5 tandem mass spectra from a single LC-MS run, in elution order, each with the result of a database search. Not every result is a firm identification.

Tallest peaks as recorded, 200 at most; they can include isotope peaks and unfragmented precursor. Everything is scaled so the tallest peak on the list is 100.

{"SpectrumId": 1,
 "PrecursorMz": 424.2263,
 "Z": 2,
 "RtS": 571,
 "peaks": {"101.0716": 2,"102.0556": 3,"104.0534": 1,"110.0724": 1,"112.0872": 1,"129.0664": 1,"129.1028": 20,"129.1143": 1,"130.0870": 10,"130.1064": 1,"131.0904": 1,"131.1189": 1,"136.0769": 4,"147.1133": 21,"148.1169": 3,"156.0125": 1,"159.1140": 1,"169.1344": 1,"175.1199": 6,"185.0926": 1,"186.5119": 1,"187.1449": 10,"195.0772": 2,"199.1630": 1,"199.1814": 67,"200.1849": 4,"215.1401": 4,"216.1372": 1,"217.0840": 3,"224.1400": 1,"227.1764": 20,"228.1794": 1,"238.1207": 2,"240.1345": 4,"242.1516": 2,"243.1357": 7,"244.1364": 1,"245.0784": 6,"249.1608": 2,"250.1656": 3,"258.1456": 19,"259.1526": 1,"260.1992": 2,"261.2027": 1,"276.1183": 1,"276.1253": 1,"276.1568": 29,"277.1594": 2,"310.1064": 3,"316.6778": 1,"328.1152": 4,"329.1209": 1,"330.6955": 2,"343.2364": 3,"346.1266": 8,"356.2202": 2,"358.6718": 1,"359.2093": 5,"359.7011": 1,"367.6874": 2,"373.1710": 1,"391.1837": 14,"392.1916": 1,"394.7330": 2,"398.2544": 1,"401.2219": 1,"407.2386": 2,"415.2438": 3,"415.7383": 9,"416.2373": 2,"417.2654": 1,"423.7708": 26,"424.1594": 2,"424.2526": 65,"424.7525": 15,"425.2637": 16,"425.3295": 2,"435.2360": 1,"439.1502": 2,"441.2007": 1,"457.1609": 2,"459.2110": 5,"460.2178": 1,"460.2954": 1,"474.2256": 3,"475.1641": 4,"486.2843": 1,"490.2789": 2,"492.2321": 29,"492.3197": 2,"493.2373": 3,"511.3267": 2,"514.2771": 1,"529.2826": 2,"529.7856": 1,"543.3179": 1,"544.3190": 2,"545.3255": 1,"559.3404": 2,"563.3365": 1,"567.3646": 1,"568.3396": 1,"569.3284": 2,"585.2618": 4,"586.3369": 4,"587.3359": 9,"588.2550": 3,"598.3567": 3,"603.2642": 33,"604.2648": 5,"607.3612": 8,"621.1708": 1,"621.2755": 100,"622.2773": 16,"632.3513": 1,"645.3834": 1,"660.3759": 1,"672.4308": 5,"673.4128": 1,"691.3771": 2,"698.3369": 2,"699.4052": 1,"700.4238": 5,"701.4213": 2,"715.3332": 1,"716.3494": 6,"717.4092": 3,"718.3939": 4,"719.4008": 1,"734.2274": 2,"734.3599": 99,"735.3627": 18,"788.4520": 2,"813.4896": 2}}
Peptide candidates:
#1 ILETDEK - 0.95
Precursor mass error: +5.4 ppm; Share of listed intensity explained: 64%; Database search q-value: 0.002; Order not fixed by the main ion series: none
Identified fragments:
102.0556	imm(E)
129.1028	y(1)-H2O
130.0870	y(1)-NH3
130.1064	y(1)-H2O isotope
131.0904	y(1)-NH3 isotope
147.1133	y(1)
148.1169	y(1) isotope
199.1814	a(2)
200.1849	a(2) isotope
215.1401	internal LE-CO
217.0840	internal TD
227.1764	b(2)
228.1794	b(2) isotope
243.1357	internal LE
244.1364	internal LE isotope
245.0784	internal DE
258.1456	y(2)-H2O
276.1568	y(2)
277.1594	y(2) isotope
328.1152	internal ETD-H2O
329.1209	internal ETD-H2O isotope
346.1266	internal ETD
356.2202	b(3)
367.6874	y(6)^2+
373.1710	y(3)-H2O
391.1837	y(3)
459.2110	internal LETD
460.2178	internal LETD isotope
474.2256	y(4)-H2O
492.2321	y(4)
493.2373	y(4) isotope
603.2642	y(5)-H2O
604.2648	y(5)-H2O isotope
621.2755	y(5)
622.2773	y(5) isotope
716.3494	y(6)-H2O
734.3599	y(6)
735.3627	y(6) isotope

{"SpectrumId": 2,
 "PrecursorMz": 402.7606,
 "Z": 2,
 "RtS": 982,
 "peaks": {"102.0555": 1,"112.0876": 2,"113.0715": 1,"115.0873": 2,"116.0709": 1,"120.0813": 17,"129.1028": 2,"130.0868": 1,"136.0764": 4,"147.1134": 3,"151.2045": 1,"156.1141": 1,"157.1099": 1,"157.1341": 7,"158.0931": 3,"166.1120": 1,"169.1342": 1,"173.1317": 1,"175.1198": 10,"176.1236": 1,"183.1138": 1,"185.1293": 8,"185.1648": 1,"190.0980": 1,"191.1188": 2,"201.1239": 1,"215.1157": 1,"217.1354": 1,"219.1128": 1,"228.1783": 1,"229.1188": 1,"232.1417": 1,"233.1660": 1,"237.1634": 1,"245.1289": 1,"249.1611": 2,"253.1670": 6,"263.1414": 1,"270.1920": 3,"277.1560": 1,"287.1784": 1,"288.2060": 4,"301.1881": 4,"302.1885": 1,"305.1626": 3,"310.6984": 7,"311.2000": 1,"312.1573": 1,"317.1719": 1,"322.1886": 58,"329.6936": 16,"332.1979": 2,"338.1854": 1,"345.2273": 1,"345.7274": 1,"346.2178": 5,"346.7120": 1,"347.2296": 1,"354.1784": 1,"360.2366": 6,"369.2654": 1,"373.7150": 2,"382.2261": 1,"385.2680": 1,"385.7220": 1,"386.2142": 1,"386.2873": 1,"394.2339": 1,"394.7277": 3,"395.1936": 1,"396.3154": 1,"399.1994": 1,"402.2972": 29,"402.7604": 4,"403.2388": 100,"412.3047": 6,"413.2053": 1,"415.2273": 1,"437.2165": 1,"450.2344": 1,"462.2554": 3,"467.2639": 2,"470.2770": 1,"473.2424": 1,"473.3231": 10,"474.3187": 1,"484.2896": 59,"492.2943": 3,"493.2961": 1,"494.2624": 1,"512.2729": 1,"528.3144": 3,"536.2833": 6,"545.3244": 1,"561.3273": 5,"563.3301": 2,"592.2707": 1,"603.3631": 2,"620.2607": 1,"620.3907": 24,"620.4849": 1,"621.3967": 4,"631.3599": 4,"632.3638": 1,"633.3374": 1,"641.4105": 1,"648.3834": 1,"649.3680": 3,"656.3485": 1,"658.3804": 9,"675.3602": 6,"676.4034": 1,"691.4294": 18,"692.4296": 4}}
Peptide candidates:
#1 IAFLGRK - 0.65
Identified fragments:
112.0876	imm(R-NH3)
120.0813	imm(F)
129.1028	y(1)-H2O
130.0868	y(1)-NH3
147.1134	y(1)
157.1341	a(2)
185.1293	b(2)
191.1188	internal AF-CO
219.1128	internal AF
237.1634	y(4)^2+
310.6984	y(5)^2+
311.2000	y(5)^2+ isotope
332.1979	b(3)
346.2178	y(6)^2+
360.2366	y(3)
402.7604	p^2+
473.3231	y(4)
484.2896	b(5)-H2O
603.3631	y(5)-NH3
620.3907	y(5)
621.3967	y(5) isotope
691.4294	y(6)
692.4296	y(6) isotope
Looks chimeric with: FPVDTVK, charge 2, m/z 403.23; its peaks: b(2) 245.1289, y(3) 347.2296, y(4) 462.2554, y(5) 561.3273, y(6) 658.3804

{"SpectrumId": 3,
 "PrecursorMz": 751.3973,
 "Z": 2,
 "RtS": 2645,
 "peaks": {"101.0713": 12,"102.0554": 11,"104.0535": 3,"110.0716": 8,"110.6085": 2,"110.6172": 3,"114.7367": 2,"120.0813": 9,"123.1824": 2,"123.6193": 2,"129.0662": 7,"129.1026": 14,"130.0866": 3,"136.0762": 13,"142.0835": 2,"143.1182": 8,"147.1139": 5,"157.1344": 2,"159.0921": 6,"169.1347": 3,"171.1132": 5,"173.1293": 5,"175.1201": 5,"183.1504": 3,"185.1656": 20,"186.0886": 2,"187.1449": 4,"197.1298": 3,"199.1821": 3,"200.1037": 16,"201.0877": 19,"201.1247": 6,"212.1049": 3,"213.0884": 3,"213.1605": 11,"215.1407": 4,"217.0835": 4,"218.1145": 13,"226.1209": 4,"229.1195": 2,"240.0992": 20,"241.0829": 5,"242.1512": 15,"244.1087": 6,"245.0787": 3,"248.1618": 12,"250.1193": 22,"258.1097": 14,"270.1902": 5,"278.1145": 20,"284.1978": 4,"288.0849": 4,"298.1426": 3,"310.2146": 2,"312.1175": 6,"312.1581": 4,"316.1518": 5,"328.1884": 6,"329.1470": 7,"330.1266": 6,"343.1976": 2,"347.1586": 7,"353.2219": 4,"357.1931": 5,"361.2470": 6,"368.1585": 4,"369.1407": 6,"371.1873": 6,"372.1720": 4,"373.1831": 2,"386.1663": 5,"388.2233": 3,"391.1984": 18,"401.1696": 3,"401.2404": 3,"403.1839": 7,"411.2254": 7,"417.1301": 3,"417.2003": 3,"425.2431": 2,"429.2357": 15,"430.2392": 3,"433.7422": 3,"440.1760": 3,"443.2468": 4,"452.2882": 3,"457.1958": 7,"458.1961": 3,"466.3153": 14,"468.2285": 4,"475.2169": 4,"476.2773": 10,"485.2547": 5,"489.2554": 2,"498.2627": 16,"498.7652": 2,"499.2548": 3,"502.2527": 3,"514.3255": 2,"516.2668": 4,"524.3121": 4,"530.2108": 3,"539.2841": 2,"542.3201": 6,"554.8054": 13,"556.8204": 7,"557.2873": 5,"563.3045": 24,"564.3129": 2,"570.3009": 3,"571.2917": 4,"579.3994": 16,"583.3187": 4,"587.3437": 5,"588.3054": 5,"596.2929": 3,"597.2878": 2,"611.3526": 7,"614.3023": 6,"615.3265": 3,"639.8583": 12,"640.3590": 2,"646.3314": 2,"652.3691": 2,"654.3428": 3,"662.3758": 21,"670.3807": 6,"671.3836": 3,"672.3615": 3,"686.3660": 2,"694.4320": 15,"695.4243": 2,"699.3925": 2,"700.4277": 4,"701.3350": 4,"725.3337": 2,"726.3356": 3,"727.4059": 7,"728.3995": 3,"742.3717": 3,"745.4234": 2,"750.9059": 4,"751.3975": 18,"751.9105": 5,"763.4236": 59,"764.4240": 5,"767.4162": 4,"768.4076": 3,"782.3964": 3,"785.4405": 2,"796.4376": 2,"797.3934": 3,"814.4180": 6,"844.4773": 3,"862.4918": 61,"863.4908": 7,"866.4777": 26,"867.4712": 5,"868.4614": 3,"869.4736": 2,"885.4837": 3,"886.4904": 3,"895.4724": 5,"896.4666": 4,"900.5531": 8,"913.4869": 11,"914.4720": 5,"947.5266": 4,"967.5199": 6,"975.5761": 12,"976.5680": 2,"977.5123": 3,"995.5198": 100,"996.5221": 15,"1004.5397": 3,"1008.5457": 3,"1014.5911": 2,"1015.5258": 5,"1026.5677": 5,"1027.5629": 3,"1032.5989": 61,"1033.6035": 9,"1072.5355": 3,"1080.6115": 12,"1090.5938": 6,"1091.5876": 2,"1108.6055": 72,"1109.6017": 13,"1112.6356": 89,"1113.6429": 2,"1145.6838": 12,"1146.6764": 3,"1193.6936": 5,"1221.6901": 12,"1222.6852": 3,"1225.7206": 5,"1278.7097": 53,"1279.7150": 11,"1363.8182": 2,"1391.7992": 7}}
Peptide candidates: unknown
Seems to contain ions of: RLPVIDGDELLGIVTVSDITK, charge 3, m/z 751.77; its peaks: y(1) 147.1139, y(2) 248.1618, b(2) 270.1902, y(3) 361.2470, b(4) 466.3153, y(5) 563.3045, b(5) 579.3994, y(6) 662.3758, y(7) 763.4236, y(8) 862.4918, b(8) 866.4777, y(9) 975.5761, b(9) 995.5198, y(10) 1032.5989, b(10) 1108.6055, y(11) 1145.6838, b(11) 1221.6901, b(12) 1278.7097

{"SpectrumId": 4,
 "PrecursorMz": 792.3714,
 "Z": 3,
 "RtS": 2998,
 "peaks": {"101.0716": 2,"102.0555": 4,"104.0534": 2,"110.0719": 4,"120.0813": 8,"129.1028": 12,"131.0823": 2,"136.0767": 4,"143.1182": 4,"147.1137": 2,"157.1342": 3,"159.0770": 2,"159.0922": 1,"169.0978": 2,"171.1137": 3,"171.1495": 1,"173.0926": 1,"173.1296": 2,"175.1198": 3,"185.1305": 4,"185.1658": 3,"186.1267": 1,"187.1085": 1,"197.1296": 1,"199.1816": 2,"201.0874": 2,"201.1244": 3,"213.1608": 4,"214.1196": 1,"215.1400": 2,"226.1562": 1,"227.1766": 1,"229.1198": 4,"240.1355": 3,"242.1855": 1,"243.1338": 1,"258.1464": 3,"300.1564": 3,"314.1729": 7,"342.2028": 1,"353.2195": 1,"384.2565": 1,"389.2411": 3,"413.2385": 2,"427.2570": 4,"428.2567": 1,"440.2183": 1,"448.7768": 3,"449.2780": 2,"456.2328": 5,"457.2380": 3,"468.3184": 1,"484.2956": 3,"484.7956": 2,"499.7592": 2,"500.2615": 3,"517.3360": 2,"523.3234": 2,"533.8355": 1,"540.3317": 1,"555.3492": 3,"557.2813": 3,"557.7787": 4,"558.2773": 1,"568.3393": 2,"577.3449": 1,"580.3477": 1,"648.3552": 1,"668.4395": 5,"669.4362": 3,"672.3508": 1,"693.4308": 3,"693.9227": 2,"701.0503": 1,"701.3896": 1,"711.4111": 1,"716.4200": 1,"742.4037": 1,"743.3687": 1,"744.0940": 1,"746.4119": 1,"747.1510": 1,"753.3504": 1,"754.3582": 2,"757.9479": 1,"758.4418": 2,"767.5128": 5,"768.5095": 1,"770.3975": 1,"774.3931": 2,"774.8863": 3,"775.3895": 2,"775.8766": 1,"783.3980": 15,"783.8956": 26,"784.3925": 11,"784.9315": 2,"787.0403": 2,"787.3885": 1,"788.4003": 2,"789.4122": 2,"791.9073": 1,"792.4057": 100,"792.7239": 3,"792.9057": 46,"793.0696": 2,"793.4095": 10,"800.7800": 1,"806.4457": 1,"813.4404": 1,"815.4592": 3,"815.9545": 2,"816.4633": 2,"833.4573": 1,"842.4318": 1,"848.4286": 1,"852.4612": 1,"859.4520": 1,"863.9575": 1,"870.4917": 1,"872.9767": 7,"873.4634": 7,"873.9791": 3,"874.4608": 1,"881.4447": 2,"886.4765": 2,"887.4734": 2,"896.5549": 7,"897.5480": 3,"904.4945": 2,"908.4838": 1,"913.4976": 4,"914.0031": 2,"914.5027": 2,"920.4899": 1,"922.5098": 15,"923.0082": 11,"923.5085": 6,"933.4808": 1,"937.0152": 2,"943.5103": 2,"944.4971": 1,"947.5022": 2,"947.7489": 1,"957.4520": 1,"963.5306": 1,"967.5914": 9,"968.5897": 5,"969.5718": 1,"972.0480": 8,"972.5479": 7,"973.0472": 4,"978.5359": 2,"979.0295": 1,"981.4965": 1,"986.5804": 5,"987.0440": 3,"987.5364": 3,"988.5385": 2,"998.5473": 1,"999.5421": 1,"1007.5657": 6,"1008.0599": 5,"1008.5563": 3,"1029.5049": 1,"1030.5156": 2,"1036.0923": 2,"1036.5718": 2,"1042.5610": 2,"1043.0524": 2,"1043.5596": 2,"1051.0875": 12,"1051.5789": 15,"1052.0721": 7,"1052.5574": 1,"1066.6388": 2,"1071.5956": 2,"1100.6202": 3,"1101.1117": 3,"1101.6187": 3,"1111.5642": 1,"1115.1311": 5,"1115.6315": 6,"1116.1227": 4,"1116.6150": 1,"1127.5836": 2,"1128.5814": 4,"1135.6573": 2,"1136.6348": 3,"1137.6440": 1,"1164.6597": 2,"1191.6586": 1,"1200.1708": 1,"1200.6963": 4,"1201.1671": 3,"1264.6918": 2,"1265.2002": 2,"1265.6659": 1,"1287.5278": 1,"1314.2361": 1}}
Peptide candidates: no confident match

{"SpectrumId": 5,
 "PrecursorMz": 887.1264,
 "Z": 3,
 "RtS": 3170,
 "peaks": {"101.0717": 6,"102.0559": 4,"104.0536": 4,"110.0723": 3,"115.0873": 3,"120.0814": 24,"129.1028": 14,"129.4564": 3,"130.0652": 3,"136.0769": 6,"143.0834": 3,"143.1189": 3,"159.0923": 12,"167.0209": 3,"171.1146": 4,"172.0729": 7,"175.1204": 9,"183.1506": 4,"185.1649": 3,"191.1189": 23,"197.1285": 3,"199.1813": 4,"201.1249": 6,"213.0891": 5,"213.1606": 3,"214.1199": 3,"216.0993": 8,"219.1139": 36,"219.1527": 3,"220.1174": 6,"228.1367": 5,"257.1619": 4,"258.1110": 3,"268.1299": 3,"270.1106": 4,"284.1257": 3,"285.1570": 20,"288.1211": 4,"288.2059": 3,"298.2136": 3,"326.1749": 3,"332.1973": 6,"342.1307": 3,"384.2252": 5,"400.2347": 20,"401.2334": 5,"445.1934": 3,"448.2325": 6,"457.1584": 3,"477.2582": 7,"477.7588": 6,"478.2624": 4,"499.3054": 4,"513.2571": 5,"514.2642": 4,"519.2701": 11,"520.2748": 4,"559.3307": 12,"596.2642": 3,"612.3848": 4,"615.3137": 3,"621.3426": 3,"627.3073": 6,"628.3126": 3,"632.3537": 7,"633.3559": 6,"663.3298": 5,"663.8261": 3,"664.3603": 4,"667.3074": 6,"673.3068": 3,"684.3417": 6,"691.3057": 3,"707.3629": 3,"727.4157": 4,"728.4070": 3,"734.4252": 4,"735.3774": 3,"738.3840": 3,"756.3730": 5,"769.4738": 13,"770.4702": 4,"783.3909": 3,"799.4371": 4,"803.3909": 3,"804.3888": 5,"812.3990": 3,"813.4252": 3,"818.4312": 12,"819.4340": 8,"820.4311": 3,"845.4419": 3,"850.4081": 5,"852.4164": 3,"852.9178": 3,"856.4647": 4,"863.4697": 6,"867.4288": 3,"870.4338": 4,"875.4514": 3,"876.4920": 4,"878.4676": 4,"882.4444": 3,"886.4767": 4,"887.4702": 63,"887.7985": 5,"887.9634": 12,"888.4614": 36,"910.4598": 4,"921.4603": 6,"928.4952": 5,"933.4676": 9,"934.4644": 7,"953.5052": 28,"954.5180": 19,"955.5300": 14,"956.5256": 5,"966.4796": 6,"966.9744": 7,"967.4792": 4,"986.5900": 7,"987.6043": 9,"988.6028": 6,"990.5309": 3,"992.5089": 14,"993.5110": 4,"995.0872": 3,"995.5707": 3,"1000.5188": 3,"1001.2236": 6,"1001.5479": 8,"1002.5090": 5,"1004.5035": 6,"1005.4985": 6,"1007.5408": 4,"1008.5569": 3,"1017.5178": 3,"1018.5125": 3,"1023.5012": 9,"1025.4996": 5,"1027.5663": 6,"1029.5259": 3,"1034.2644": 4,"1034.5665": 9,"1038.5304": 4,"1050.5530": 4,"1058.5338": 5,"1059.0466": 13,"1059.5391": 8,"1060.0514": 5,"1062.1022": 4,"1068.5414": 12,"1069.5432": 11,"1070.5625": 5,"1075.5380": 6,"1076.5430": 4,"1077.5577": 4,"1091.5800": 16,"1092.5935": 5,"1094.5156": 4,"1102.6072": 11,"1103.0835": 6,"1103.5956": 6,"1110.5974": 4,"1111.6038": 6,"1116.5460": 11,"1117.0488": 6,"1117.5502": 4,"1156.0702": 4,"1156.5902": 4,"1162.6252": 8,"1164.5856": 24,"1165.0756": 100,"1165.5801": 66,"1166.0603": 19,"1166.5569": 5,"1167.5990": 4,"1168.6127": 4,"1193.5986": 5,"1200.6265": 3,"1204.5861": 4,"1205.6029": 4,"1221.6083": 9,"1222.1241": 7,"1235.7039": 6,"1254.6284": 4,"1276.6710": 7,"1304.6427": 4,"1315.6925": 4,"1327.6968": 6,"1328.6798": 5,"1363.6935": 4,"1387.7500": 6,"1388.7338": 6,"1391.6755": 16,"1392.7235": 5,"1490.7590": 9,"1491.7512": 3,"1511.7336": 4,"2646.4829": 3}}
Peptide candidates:
#1 AFLPDALLDREDVEAADWLASWR - 0.90
Precursor mass error: +18.6 ppm; Share of listed intensity explained: 21%; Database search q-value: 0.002; Order not fixed by the main ion series: A1-F2, P4-D5, L8-D9, R10-E11, D12-V13, S21-W22
Identified fragments:
102.0559	imm(E)
120.0814	imm(F)
159.0923	imm(W)
175.1204	y(1)
191.1189	a(2)
219.1139	b(2)
220.1174	b(2) isotope
258.1110	internal AAD
284.1257	internal PDA
298.2136	internal ALL
326.1749	internal LPD
332.1973	b(3)
448.2325	y(3)
514.2642	internal LDRE
519.2701	y(4)
520.2748	y(4) isotope
615.3137	b(6)
621.3426	b(11)^2+
632.3537	y(5)
633.3559	y(5) isotope
728.4070	b(7)
818.4312	y(6)
819.4340	y(6) isotope
820.4311	y(6) 2nd isotope
852.4164	y(14)^2+
852.9178	y(14)^2+ isotope
921.4603	b(17)^2+
933.4676	y(7)
934.4644	y(7) isotope
966.4796	y(16)^2+
966.9744	y(16)^2+ isotope
967.4792	y(16)^2+ 2nd isotope
1004.5035	y(8)
1005.4985	y(8) isotope
1058.5338	y(18)^2+
1075.5380	y(9)
1076.5430	y(9) isotope
1156.0702	y(20)-NH3^2+
1164.5856	y(20)^2+
1204.5861	y(10)

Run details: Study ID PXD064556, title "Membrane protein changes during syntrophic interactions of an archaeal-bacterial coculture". The study covers Nitratidesulfovibrio vulgaris str. Hildenborough and Methanococcus maripaludis S2. Recorded for this sample: material: whole cells; medium: CCMA medium, anaerobic, 37 °C; time: stationary phase. Proteins were digested with trypsin. MS instrument: Orbitrap Exploris 480 | fragmentation: HCD.